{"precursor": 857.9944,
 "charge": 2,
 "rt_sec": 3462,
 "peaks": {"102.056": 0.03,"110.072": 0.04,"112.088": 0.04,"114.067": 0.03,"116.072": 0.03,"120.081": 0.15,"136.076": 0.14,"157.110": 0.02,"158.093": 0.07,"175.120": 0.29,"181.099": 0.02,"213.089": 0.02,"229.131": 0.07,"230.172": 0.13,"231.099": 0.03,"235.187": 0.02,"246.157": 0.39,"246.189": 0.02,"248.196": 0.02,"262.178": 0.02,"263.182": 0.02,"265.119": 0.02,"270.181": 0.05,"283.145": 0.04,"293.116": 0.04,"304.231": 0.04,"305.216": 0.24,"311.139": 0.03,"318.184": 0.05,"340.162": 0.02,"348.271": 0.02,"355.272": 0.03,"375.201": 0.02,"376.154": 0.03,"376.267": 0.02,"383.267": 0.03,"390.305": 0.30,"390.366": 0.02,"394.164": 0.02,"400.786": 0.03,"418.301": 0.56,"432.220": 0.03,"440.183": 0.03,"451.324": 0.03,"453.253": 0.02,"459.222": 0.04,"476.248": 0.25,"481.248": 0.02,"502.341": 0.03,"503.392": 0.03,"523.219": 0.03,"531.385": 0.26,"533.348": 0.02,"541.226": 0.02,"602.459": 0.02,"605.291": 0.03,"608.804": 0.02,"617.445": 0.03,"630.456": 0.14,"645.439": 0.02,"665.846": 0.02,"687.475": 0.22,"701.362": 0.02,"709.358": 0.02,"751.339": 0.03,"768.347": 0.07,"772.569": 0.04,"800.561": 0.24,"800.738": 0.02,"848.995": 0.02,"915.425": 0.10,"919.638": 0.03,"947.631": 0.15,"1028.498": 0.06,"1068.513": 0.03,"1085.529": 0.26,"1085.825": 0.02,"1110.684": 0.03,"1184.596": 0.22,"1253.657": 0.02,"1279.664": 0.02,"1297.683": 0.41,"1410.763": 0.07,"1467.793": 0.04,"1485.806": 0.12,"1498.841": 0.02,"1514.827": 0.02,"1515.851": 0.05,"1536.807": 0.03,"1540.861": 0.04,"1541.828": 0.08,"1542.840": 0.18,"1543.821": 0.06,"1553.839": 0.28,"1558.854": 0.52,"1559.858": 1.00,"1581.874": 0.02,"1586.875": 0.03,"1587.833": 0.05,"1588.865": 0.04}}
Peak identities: 175.12 is y1, 246.16 is y2, 375.20 is y3, 476.25 is y4, 605.29 is y5, 768.35 is y6, 915.43 is y7, 1028.50 is y8, 1085.53 is y9, 1184.60 is y10, 1297.68 is y11, 418.30 is b1, 531.39 is b2, 630.46 is b3, 687.48 is b4, 800.56 is b5, 947.63 is b6, 1110.68 is b7, 1540.86 is b11, 157.11 is y1-18, 158.09 is y1-17, 229.13 is y2-17, 459.22 is y4-17, 1068.51 is y9-17, 1279.66 is y11-18, 390.31 is a1, 503.39 is a2, 602.46 is a3, 772.57 is a5, 919.64 is a6, 849.00 is prec-18(2+), 213.09 is internal-ET-18, 231.10 is internal-ET, 265.12 is internal-YE-28, 270.18 is internal-IVG, 283.15 is internal-FY-28, 293.12 is internal-YE, 311.14 is internal-FY, 318.18 is internal-GLF, 376.15 is internal-YET-18, 383.27 is internal-IVGL, 394.16 is internal-YET, 440.18 is internal-FYE, 481.25 is internal-GLFY, 102.06 is immonium E, 112.09 is immonium R-17, 120.08 is immonium F, 136.08 is immonium Y, 305.22 is tag ion
Likeliest peptide: [TMTpro]-IIVGLFYETEAR (firm)
Modified residues: a TMTpro tag on the N-terminus; Calculated mass: 1713.9626 Da; Explained intensity: 61%; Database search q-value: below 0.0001; Source protein: Gamma-aminobutyric acid type B receptor subunit 1 (Gabbr1, Q9WV18); Residues: 360-371; Protein's organism: Mus musculus; Measured neutral mass: 1713.974 Da; Order taken from the database: none

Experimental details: The specimen is from Mus musculus. Sample details: material: medial prefrontal cortex. Protein cleavage by trypsin. Data acquired on Orbitrap Fusion Lumos.